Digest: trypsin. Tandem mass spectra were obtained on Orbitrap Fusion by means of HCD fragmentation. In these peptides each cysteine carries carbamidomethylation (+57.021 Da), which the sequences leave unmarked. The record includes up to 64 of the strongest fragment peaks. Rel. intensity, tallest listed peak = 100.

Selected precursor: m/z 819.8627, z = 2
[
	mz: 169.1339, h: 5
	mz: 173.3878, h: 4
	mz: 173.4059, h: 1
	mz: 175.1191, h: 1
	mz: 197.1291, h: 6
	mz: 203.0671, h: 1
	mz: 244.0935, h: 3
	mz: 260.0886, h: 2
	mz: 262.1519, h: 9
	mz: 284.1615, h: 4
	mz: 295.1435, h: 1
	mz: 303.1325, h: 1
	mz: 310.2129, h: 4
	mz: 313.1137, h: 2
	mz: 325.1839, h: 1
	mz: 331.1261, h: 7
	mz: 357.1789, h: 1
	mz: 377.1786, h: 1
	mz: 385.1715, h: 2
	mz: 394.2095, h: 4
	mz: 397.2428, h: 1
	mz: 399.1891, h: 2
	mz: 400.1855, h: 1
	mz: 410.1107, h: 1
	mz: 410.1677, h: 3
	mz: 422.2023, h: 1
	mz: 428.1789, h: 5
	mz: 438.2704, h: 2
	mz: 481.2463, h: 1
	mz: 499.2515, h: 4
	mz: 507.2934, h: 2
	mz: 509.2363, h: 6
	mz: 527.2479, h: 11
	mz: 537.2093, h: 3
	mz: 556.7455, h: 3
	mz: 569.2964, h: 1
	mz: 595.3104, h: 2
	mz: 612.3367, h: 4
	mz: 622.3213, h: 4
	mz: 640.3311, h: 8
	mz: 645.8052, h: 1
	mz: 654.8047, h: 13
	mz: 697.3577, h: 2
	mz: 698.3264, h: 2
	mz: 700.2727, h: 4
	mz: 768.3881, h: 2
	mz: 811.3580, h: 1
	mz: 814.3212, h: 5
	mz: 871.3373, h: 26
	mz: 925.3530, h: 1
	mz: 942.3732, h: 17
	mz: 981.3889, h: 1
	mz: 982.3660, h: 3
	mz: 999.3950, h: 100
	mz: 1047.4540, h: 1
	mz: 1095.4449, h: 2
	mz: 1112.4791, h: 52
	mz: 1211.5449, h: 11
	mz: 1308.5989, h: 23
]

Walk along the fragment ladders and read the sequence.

The precursor m/z of 819.8627 at charge 2+ translates to a neutral mass of 1637.711 Da.

y ladder (C-terminus first), start = water + proton (19.018):
y1 175.1191: +156.1013 = R
y2 262.1519: +87.0328 = S
y3 377.1786: +115.0267 = D
y4 537.2093: +160.0307 = C(+57.02)
y5 700.2727: +163.0634 = Y
y6 814.3212: +114.0485 = N
y7 871.3373: +57.0161 = G
y8 942.3732: +71.0359 = A
y9 999.3950: +57.0218 = G
y10 1112.4791: +113.0841 = L/I
y11 1211.5449: +99.0658 = V
y12 1308.5989: +97.0540 = P
The gap from the last y ion to the whole peptide (MH+) is 330.12, which corresponds to a stretch that the mass alone does not identify

The b series goes from the N-terminus, and its starting value is a proton (1.007):
b? 244.0935: +243.0862 = a gap, perhaps D + Q, or E + N, or G + W
b? 331.1261: +87.0326 = S
b? 428.1789: +97.0528 = P
b? 527.2479: +99.0690 = V
b? 640.3311: +113.0832 = L/I
b? 697.3577: +57.0266 = G
b? 768.3881: +71.0304 = A

Together the steps give <gap 243.0862>SPVLGAGNYCDSR, with each open stretch written as its mass. Each L may be isoleucine.

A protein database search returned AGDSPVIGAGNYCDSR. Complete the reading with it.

243.0862 = AGD (calculated 243.086)
Calculated mass 1637.710 Da; observed 1637.711 Da.

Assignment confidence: confident, 99%
Peak labels: 169.1339: internal PV-CO, 175.1191: y1, 197.1291: internal PV, 203.0671: internal DS, 244.0935: b3, 260.0886: internal GDS, 262.1519: y2, 284.1615: internal SPV, 303.1325: a4, 310.2129: internal PVI, 313.1137: b4-H2O, 331.1261: b4, 377.1786: y3, 397.2428: internal SPVI, 399.1891: internal DSPV, 400.1855: a5, 410.1677: b5-H2O, 428.1789: b5, 438.2704: internal PVIGA, 499.2515: a6, 509.2363: b6-H2O, 527.2479: b6, 537.2093: y4, 556.7455: y10(2+), 612.3367: a7, 622.3213: b7-H2O, 640.3311: b7, 645.8052: y12-H2O(2+), 654.8047: y12(2+), 697.3577: b8, 698.3264: y13(2+), 700.2727: y5, 768.3881: b9, 811.3580: p-NH3(2+), 814.3212: y6, 871.3373: y7, 925.3530: y8-NH3, 942.3732: y8, 981.3889: y9-H2O, 982.3660: y9-NH3, 999.3950: y9, 1095.4449: y10-NH3, 1112.4791: y10, 1211.5449: y11, 1308.5989: y12